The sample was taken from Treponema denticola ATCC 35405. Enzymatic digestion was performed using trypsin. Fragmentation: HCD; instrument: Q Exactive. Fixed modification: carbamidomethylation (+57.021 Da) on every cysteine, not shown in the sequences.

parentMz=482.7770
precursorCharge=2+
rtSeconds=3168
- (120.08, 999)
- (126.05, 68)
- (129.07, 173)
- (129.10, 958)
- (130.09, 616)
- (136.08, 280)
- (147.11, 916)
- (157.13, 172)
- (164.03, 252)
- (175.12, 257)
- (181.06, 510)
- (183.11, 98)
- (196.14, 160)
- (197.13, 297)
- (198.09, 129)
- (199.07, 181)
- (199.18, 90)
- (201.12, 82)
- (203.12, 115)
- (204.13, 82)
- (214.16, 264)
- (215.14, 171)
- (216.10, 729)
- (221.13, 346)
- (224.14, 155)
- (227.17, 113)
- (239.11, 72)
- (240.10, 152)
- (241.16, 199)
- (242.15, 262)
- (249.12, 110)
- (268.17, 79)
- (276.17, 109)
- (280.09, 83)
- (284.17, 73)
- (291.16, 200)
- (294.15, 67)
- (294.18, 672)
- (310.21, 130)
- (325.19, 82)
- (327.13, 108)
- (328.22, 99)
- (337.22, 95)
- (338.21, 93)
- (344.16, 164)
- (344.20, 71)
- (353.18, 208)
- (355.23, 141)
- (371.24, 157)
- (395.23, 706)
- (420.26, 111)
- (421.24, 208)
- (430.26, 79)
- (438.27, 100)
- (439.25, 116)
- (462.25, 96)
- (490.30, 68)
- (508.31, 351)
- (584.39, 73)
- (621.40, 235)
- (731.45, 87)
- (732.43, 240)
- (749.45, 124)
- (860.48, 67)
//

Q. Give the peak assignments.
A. y1 (147.11), y2 (294.18), y3 (395.23), y4 (508.31), y5 (621.40), y6 (749.45), b2 (216.10), b3 (344.16), y1-H2O (129.10), y1-NH3 (130.09), y2-H2O (276.17), y4-H2O (490.30), y6-H2O (731.45), y6-NH3 (732.43), y7-NH3 (860.48), y7-H2O^2 (430.26), b2-H2O (198.09), b2-NH3 (199.07), b3-NH3 (327.13), internal-LT-H2O (197.13), internal-LL-CO (199.18), internal-QL-CO (214.16), internal-LT (215.14), internal-TF-CO (221.13), internal-LL (227.17), internal-QL (242.15), internal-TF (249.12), internal-LLT-H2O (310.21), internal-LLT (328.22), internal-QLL (355.23), immonium F (120.08)

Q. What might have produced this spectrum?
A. SQQLLTFK (99%)

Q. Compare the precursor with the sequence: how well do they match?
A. We calculate m/z 482.7767, so the error is +0.5 ppm.

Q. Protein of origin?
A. Cyclic nucleotide-binding protein (TDE_0102, Q73RI6), residues 310 to 317.

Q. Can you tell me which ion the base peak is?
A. m/z 120.08 is immonium F: the immonium ion of phenylalanine.